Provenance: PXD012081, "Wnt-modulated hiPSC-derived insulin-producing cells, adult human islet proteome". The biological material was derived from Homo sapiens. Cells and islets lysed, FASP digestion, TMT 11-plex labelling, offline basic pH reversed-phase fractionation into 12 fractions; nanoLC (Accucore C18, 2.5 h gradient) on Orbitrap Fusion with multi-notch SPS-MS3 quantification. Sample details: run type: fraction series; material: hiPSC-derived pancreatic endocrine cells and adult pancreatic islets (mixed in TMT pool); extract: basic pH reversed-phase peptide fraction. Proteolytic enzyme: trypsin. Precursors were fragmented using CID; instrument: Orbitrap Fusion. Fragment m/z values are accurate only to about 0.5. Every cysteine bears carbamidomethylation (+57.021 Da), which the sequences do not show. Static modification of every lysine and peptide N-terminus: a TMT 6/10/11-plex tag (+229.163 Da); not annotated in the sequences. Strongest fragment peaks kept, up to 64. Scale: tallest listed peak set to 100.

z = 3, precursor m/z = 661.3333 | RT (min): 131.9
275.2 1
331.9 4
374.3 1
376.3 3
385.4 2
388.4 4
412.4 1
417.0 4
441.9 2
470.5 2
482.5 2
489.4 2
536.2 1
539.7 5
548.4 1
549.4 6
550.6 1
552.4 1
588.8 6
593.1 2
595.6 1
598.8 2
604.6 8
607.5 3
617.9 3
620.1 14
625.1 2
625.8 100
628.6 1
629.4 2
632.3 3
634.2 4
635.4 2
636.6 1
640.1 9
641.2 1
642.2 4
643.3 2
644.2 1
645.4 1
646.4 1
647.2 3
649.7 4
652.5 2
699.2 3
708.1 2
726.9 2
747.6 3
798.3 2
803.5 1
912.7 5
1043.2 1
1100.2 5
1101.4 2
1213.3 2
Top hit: LCH(ox)LLGMNVM(ox)EFTR, speculative
What each peak is: 699.2 = y5, 798.3 = y6, 607.5 = y10²⁺, 385.4 = b4²⁺, 441.9 = b5²⁺, 593.1 = b8²⁺